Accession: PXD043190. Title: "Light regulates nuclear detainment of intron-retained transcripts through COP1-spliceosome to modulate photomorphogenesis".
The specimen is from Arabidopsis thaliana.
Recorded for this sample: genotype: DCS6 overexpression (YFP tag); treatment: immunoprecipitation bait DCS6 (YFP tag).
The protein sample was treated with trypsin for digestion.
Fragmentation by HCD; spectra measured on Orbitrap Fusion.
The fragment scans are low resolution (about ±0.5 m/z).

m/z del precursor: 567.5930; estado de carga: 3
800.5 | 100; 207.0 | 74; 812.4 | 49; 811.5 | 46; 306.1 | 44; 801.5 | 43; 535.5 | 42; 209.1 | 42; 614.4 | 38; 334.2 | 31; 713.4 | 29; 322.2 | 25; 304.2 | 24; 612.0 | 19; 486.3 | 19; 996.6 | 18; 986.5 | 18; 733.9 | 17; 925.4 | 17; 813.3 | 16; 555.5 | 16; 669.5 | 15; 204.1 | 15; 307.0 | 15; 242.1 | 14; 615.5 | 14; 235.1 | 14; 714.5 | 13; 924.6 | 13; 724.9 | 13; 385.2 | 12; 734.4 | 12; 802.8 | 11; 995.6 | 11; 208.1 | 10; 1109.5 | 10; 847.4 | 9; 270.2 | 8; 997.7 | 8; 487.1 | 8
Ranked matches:
* SFEDIDFDKDDAVGK (0.90)
Molecular formula: C74H109N17O29
Calculated mass: 1699.7577 Da
Precursor error: -0.3 ppm
Share of listed intensity explained: 21%
Bond coverage: 6 of 14
Measured neutral mass: 1699.757 Da
Order not fixed by the main ion series: S1-F2, D6-F7, D8-V13, G14-K15
Assigned peaks: y2 204.1 | a2 207.0 | b2 235.1 | y10²⁺ 555.5 | y11²⁺ 612.0 | y12²⁺ 669.5 | y13-H2O²⁺ 724.9 | y13²⁺ 733.9 | y8 847.4 | y10 1109.5